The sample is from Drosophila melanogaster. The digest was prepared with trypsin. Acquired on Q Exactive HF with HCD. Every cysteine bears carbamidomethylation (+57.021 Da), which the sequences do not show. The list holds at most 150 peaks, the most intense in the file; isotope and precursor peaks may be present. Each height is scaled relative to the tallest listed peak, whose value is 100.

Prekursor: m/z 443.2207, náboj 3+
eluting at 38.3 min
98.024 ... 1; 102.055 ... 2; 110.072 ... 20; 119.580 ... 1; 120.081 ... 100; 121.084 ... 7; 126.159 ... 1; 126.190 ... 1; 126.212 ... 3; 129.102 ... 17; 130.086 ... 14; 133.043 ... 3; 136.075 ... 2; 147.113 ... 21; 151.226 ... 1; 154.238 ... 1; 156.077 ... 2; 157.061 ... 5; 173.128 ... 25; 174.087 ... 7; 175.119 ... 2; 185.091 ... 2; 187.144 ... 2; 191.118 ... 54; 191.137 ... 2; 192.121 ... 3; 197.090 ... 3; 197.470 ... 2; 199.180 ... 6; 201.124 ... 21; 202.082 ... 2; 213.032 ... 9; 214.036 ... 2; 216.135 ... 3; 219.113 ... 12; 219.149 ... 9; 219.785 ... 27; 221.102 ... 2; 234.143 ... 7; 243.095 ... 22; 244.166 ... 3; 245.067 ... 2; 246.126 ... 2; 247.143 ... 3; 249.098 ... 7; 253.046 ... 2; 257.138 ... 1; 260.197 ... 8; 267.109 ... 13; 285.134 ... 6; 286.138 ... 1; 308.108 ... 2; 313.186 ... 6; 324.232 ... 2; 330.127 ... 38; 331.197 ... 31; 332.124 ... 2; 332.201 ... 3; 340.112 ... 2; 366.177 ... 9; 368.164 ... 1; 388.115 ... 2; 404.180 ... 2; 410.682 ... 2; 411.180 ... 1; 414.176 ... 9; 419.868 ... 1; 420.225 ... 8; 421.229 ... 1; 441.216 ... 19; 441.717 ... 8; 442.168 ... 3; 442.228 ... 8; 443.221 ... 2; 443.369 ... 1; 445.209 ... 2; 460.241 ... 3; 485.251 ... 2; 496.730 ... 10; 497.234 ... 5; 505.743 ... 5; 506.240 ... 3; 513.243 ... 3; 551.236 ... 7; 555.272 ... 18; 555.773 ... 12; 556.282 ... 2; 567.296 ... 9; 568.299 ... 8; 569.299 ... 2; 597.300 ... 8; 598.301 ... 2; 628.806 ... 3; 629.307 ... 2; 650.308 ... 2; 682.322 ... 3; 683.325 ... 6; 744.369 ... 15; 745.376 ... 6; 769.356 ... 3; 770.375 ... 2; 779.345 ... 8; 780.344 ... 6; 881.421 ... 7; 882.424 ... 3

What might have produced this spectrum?
1) AFVEHFHEPSK - 99%

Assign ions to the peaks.
- imm. F, 120.081
- a2, 191.118
- y3, 331.197
- y1, 147.113
- imm. H, 110.072
- y7++, 441.216
- y9++, 555.272
- y1-H2O, 129.102
- y6, 744.369
- y1-NH3, 130.086
- internal EH, 267.109
- b2, 219.113
- y9++ 13C, 555.773
- y8-H2O++, 496.730
- b6++, 366.177
- internal EHF, 414.176
- internal FV-CO, 219.149
- y5, 597.300
- y4-H2O, 442.228
- y7++ 13C, 441.717
- y2, 234.143
- imm. F 13C, 121.084
- y7, 881.421
- internal EH-H2O, 249.098
- internal EHFH, 551.236
- y6 13C, 745.376
- y3-H2O, 313.186
- internal HF, 285.134
- y8-H2O++ 13C, 497.234
- y8++, 505.743
- y7 13C, 882.424
- internal FVEH, 513.243
- y4, 460.241
- y3 13C, 332.201
- a2 13C, 192.121
- y10++, 628.806
- internal FV, 247.143
- y8++ 13C, 506.240
- y2-H2O, 216.135
- internal PS, 185.091
- y10++ 13C, 629.307
- y5 13C, 598.301
- imm. E, 102.055
- p+++, 443.221
- internal HF 13C, 286.138
- internal HF-CO, 257.138
Further peaks fit a co-eluting peptide: NSDFCIK/2 at m/z 442.20, with b2 202.082, y2 260.197, y3 420.225, y4 567.296, y5 682.322, y6 769.356